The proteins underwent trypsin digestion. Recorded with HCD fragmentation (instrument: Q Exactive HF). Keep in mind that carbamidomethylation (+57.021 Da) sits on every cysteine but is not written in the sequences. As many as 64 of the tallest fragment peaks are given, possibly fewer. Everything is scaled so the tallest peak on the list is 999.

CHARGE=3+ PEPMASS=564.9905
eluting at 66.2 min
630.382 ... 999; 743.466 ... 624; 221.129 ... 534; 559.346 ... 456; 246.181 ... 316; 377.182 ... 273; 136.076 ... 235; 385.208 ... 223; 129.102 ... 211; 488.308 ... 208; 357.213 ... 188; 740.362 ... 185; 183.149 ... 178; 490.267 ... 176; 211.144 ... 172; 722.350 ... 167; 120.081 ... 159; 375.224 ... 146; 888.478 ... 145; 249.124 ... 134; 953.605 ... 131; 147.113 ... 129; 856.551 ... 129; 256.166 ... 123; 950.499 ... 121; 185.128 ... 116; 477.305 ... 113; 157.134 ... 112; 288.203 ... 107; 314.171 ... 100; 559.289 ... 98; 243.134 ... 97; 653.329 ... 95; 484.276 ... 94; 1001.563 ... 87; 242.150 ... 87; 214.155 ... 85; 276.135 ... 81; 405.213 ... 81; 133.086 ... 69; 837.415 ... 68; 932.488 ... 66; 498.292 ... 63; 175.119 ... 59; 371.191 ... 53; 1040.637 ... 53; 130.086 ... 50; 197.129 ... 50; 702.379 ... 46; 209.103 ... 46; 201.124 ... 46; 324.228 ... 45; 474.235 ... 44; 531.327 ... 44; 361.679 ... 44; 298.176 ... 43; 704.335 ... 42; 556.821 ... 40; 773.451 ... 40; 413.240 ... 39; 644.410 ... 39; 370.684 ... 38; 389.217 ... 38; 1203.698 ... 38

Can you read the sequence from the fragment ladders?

Charge 3+ and m/z 564.9905 put the neutral mass of the precursor at 1691.950 Da.

y series, reading in from the C-terminus, initial value water plus a proton (19.018):
y1 147.113: +128.095 = K
y2 246.181: +99.068 = V
y3 375.224: +129.043 = E
y4 488.308: +113.084 = L/I
y5 559.346: +71.038 = A
y6 630.382: +71.036 = A
y7 743.466: +113.084 = L/I
y8 856.551: +113.085 = L/I
y9 953.605: +97.054 = P
y10 1040.637: +87.032 = S
y11 1203.698: +163.061 = Y
Delta mass, final y ion to intact peptide (MH+): 489.26 = an unresolved gap

b ions: N-terminus first, starting mass one proton (1.007):
b2 249.124: +248.117 = a gap consistent with F + T
b3 377.182: +128.058 = Q
b4 490.267: +113.085 = L/I
b5 653.329: +163.062 = Y
b6 740.362: +87.033 = S
b7 837.415: +97.053 = P
b8 950.499: +113.084 = L/I

These steps get as far as [248.117]QLYSPLLAALEVK, leaving the gaps open. Leu and Ile weigh the same, so both are written L.

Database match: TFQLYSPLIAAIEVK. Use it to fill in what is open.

248.117 = TF (calculated 248.116)
Whole peptide: calculated 1691.950 Da, measured 1691.950.

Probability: 99%
Fragment matches: y1 +K 147.11 | y2 +V 246.18 | y3 +E 375.22 | y4 +I 488.31 | y5 +A 559.35 | y6 +A 630.38 | y7 +I 743.47 | y8 +L 856.55 | y9 +P 953.61 | y9^2 477.31 | y10 +S 1040.64 | y11 +Y 1203.70 | b2 +TF 249.12 | b3 +Q 377.18 | b4 +L 490.27 | b5 +Y 653.33 | b6 +S 740.36 | b7 +P 837.42 | b8 +L 950.50 | y1-H2O 129.10 | y1-NH3 130.09 | y3-H2O 357.21 | b6-H2O 722.35 | b8-H2O 932.49 | a2 221.13 | internal-IA-CO 157.13 | internal-PL-CO 183.15 | internal-IA 185.13 | internal-PL 211.14 | internal-QL-CO 214.16 | internal-QL 242.15 | internal-IE 243.13 | internal-IAA 256.17 | internal-FQ 276.14 | internal-SPL 298.18 | internal-AIE 314.17 | internal-PLI 324.23 | internal-AAIE 385.21 | internal-FQL 389.22 | internal-QLY 405.21 | internal-AIEV 413.24 | imm F 120.08 | imm Y 136.08